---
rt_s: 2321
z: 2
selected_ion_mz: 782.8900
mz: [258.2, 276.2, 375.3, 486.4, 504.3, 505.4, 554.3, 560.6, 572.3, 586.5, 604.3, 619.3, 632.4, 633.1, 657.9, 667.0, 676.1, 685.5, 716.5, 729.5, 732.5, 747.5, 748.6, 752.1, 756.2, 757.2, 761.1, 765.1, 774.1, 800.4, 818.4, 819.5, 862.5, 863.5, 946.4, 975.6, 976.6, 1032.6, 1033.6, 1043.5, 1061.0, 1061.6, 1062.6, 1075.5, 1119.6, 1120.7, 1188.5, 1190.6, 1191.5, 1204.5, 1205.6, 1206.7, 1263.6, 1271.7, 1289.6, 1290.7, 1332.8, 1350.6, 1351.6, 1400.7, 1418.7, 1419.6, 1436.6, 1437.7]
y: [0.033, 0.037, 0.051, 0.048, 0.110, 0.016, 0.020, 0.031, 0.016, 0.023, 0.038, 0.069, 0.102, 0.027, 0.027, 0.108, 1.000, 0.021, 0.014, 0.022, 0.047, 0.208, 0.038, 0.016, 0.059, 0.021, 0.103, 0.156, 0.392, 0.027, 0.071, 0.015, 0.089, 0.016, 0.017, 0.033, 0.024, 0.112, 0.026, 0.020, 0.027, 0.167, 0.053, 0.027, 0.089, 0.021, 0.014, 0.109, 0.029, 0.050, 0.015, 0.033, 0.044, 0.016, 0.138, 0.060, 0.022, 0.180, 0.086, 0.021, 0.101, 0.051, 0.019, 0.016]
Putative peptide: TISGSSGLDKDEVEK 0.99
Mods: none | Calculated monoisotopic mass: 1563.7628 Da | Matched intensity: 84% | Observed mass: 1563.765 Da
Peak assignments: {"y2+": 276.2, "y3+": 375.3, "y4+": 504.3, "y5+": 619.3, "y6+": 747.5, "y7+": 862.5, "y8+": 975.6, "y9+": 1032.6, "y10+": 1119.6, "y10++": 560.6, "y11+": 1206.7, "y12+": 1263.6, "y12++": 632.4, "y13+": 1350.6, "y13++": 676.1, "y14++": 732.5, "b9+": 818.4, "b11+": 1061.6, "b12+": 1190.6, "b13+": 1289.6, "b14+": 1418.7, "y2-H2O+": 258.2, "y4-H2O+": 486.4, "y6-H2O+": 729.5, "y13-H2O+": 1332.8, "y13-H2O++": 667.0, "b7-H2O+": 572.3, "b8-H2O+": 685.5, "b9-H2O+": 800.4, "b11-H2O+": 1043.5, "b13-H2O+": 1271.7, "b14-H2O+": 1400.7, "p-H2O++": 774.1, "y6+ M+1": 748.6, "b9+ M+1": 819.5, "y7+ M+1": 863.5, "y8+ M+1": 976.6, "b11+ M+1": 1062.6, "y10+ M+1": 1120.7, "b12+ M+1": 1191.5, "b13+ M+1": 1290.7, "y13+ M+1": 1351.6, "b14+ M+1": 1419.6}

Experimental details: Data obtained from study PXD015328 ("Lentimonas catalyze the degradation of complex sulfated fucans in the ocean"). Conditions of this sample: organism: Lentimonas sp; material: cells; extract: soluble proteins, in-gel tryptic digest. Digestion of the proteins employed trypsin. Run on LTQ Orbitrap, fragmented with CID. Fragment m/z values are accurate only to about 0.5.